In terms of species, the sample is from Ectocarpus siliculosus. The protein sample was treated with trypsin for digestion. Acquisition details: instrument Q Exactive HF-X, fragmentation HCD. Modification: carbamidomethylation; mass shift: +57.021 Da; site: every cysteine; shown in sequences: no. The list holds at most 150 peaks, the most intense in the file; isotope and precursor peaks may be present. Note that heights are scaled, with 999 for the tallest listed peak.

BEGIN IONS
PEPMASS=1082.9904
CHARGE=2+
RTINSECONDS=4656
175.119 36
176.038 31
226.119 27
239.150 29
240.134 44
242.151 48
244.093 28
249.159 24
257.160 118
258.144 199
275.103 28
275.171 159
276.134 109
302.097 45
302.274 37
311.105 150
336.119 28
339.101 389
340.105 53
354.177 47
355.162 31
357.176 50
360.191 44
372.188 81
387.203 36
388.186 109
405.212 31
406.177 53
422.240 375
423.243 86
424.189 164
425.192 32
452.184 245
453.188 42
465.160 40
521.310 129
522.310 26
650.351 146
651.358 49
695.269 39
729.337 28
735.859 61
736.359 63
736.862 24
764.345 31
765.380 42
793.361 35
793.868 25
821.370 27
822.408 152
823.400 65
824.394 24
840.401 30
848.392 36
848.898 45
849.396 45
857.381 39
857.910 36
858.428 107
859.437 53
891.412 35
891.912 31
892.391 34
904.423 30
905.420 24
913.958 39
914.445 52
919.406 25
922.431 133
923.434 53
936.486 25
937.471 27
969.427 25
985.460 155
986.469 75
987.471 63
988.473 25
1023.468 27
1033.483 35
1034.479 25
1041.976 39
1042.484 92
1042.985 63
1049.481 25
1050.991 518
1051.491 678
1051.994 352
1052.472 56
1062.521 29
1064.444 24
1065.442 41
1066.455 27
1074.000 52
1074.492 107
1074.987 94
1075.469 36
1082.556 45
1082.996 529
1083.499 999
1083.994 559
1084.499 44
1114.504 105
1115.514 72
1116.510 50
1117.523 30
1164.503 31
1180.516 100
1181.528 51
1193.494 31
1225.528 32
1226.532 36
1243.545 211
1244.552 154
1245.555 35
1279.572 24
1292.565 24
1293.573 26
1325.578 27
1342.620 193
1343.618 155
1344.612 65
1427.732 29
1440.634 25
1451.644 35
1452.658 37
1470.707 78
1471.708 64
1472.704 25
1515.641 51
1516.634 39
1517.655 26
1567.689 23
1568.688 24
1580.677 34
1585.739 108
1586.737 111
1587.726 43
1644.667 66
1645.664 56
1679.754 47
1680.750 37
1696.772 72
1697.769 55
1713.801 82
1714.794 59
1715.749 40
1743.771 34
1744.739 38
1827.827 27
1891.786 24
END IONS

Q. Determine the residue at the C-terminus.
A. K, lysine.

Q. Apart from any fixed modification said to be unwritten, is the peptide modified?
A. Yes, this peptide has formylation on the N-terminus and oxidation on M1.

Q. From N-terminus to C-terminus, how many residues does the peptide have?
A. The peptide has 17 residues.

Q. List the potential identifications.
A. (+27.99)-M(+15.99)YIQDKVEEYGDEVFQK
Confidence: fairly high

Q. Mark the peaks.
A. b(1)+ 176.038 | IQ internal 242.151 | QD internal 244.093 | y(2)-H2O+ 257.160 | y(2)-NH3+ 258.144 | b(2)-CH4SO+ 275.103 | y(2)+ 275.171 | FQ internal 276.134 | GDE internal 302.097 | a(2)+ 311.105 | YGD internal 336.119 | b(2)+ 339.101 | b(2)+ M+1 340.105 | IQD internal 357.176 | QDK internal 372.188 | b(3)-CH4SO+ 388.186 | y(3)-NH3+ 405.212 | y(3)+ 422.240 | y(3)+ M+1 423.243 | a(3)+ 424.189 | a(3)+ M+1 425.192 | b(3)+ 452.184 | b(3)+ M+1 453.188 | EYGD internal 465.160 | y(4)+ 521.310 | y(4)+ M+1 522.310 | y(5)+ 650.351 | y(5)+ M+1 651.358 | b(5)+ 695.269 | y(12)++ 735.859 | y(12)++ M+1 736.359 | y(12)++ M+2 736.862 | y(6)+ 765.380 | y(13)++ 793.361 | y(13)++ M+1 793.868 | y(7)+ 822.408 | y(14)-H2O++ 848.392 | y(14)-NH3++ 848.898 | y(14)-NH3++ M+1 849.396 | b(7)-H2O+ 904.423 | b(7)-H2O+ M+1 905.420 | b(7)+ 922.431 | b(7)+ M+1 923.434 | y(8)+ 985.460 | y(8)+ M+1 986.469 | b(8)-CH4SO+ 987.471 | b(8)-CH4SO+ M+1 988.473 | precursor-CH4SO++ 1050.991 | precursor-CH4SO++ M+1 1051.491 | precursor-CH4SO++ M+2 1051.994 | precursor-H2O++ 1074.000 | precursor-NH3++ 1074.492 | precursor-NH3++ M+1 1074.987 | precursor++ 1082.996 | precursor++ M+1 1083.499 | precursor++ M+2 1083.994 | precursor++ M+3 1084.499 | y(9)+ 1114.504 | y(9)+ M+1 1115.514 | y(9)+ M+2 1116.510 | b(9)+ 1180.516 | b(9)+ M+1 1181.528 | y(10)-H2O+ 1225.528 | y(10)-NH3+ 1226.532 | y(10)+ 1243.545 | y(10)+ M+1 1244.552 | y(10)+ M+2 1245.555 | b(10)-H2O+ 1325.578 | y(11)+ 1342.620 | y(11)+ M+1 1343.618 | y(11)+ M+2 1344.612 | y(12)+ 1470.707 | y(12)+ M+1 1471.708 | y(12)+ M+2 1472.704 | b(12)+ 1515.641 | b(12)+ M+1 1516.634 | b(13)-CH4SO+ 1580.677 | y(13)+ 1585.739 | y(13)+ M+1 1586.737 | b(13)+ 1644.667 | b(13)+ M+1 1645.664 | b(14)-CH4SO+ 1679.754 | b(14)-CH4SO+ M+1 1680.750 | y(14)-NH3+ 1696.772 | y(14)-NH3+ M+1 1697.769 | y(14)+ 1713.801 | y(14)+ M+1 1714.794

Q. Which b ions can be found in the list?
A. b1, b2, b3, b5, b7, b9, b12 and b13.

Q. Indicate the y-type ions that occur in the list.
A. y2, y3, y4, y5, y6, y7, y8, y9, y10, y11, y12, y13 and y14.

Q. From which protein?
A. ferredoxin--NADP(+) reductase (Esi_0112_0005, D8LCX8), residues 317 to 333.

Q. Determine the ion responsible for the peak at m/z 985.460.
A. m/z 985.460 corresponds to y(8)+, i.e. the last 8 residues (YGDEVFQK), charge 1+.